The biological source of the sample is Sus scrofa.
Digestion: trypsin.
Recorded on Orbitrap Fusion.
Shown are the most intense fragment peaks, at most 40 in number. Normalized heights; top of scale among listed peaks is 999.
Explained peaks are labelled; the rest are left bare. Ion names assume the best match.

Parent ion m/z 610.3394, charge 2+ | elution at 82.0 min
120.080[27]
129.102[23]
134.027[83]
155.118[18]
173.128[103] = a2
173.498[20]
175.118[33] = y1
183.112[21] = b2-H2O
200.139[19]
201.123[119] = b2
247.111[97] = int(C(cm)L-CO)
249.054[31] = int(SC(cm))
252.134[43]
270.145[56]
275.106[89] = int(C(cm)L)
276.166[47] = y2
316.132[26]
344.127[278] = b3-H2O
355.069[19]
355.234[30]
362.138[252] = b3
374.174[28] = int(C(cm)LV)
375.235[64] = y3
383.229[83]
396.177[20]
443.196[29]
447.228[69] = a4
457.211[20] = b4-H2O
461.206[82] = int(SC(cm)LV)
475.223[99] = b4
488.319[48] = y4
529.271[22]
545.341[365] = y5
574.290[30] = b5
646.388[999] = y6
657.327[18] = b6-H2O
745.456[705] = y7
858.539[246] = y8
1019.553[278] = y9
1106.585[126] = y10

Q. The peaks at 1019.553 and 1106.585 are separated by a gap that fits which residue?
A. The step is 87.032; serine (S) has residue mass 87.032 and matches it.

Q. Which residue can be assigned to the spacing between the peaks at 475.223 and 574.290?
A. Peak-to-peak difference 99.067; matches valine (V), residue mass 99.068.

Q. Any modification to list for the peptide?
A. Yes, modified as follows: carboxymethylation on C3.

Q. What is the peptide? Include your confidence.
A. {"LSC(cm)LVTGLVTR": "near certain, 99%"}

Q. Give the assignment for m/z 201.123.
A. The signal at m/z 201.123 is annotated b2: the first 2 residues (LS), charge 1+.

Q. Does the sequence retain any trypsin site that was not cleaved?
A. No site was missed.